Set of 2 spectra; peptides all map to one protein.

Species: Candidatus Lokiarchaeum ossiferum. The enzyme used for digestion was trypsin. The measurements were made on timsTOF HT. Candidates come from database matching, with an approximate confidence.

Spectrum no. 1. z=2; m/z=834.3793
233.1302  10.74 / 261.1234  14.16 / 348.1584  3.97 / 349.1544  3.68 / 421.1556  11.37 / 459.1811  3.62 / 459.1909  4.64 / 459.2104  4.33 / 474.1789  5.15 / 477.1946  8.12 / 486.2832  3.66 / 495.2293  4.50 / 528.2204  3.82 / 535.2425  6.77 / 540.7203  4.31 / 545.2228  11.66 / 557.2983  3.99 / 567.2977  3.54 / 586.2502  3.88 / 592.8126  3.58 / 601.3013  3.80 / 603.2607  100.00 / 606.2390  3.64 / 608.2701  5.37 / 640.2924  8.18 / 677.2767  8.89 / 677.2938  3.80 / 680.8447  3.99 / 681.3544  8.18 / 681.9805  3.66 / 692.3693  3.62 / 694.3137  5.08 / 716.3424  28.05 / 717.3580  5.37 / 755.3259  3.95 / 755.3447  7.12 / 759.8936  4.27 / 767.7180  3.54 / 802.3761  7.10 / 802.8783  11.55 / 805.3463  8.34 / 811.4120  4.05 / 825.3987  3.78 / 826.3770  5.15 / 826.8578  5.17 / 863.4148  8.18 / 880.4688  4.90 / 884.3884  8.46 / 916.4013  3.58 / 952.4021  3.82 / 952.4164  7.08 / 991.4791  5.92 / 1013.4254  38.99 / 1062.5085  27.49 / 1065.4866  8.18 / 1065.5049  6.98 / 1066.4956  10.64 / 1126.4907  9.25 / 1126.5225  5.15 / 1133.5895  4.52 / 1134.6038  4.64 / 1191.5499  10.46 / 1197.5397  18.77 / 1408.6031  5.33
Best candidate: M(+15.99)LSEEAQFLPDDEK
Certainty: 0.99
Competing matches: none
Identified fragments:
a2: 233.1302
b2: 261.1234
b3: 348.1584
b4-H2O: 459.1909
internal LSEE: 459.2104
b4: 477.1946
y5: 603.2607
b5: 606.2390
b6: 677.2767
y6: 716.3424
parent-CH4SO²⁺: 802.3761
parent-CH4SO²⁺ isotope: 802.8783
b7: 805.3463
y7: 863.4148
b8: 952.4021
y8: 991.4791
y9: 1062.5085
b9: 1065.4866
b9 isotope: 1066.4956
y10: 1191.5499

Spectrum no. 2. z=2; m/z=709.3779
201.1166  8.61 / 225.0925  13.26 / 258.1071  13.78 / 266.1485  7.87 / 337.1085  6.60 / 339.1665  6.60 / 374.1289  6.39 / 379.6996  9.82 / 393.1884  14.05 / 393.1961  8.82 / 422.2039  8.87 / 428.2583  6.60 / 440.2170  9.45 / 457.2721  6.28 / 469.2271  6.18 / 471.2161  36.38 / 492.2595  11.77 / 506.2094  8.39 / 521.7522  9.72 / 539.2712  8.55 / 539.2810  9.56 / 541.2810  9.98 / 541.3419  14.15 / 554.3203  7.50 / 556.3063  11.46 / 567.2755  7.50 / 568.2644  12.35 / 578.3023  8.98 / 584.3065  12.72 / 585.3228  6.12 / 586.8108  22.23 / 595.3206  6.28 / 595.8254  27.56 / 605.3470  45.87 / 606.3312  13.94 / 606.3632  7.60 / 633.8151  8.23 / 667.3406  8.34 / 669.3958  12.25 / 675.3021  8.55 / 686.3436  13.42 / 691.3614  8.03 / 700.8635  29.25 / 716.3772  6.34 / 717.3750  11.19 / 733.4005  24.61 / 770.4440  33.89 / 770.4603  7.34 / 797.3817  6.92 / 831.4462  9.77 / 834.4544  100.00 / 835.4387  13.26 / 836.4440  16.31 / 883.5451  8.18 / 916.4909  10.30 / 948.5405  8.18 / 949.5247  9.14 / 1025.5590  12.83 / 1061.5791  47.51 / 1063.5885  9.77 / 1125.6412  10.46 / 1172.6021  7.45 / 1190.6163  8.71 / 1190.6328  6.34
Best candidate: VEQNITQLVM(+15.99)AR
Certainty: 0.99
Competing matches: none
Identified fragments:
internal EQ: 258.1071
b3-H2O: 339.1665
y3: 393.1884
y4-CH4SO: 428.2583
b4: 471.2161
y4: 492.2595
y5-CH4SO: 541.3419
a5: 556.3063
b5-NH3: 567.2755
b5: 584.3065
y10-NH3²⁺: 586.8108
y10²⁺: 595.3206
y5: 605.3470
b6-H2O: 667.3406
parent-NH3²⁺: 700.8635
y6-NH3: 716.3772
y6: 733.4005
y7: 834.4544
b9: 1025.5590
y9: 1061.5791
y10-CH4SO: 1125.6412
b10: 1172.6021

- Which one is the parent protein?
  Crotonobetainyl-CoA reductase (NEF87_001191, A0ABY6HN16).

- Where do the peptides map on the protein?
  VEQNITQLVMAR (455-466), MLSEEAQFLPDDEK (470-483).

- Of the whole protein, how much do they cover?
  26 of 530 amino acid residues (5%).